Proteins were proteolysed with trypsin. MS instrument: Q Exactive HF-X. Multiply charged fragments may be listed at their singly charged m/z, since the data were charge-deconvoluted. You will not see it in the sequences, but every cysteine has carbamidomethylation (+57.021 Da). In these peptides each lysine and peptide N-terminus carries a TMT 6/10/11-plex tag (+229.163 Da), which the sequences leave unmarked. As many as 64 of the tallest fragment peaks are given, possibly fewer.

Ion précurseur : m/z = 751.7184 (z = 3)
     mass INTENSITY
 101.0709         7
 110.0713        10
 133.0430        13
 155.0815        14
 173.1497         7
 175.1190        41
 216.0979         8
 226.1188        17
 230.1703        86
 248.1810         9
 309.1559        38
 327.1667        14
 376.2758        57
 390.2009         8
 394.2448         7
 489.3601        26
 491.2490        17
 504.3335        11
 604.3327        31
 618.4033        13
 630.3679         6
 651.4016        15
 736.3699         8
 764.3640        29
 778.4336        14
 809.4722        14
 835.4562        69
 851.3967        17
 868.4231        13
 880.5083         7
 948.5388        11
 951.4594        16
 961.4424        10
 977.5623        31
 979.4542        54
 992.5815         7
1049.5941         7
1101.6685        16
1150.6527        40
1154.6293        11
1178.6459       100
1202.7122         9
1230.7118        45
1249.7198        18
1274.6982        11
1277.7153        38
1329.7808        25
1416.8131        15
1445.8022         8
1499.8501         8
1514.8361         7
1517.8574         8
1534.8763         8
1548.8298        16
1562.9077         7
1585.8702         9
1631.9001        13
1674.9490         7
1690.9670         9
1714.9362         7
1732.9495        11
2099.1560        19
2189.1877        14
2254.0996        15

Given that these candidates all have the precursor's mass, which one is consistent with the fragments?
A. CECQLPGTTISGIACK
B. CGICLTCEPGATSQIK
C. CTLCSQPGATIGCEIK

Answer: C

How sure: 0.99
Fragment assignments:
101.0709 imm Q
133.0430 imm C(cam)
226.1188 internal-PGA
230.1703 whole tag
327.1667 internal-PGAT
376.2758 y1
390.2009 b1
489.3601 y2
491.2490 b2
604.3327 b3
618.4033 y3
736.3699 a4
764.3640 b4
778.4336 y4
835.4562 y5
851.3967 b5
948.5388 y6
951.4594 a6
961.4424 b6-H2O
979.4542 b6
1049.5941 y7
1274.6982 y10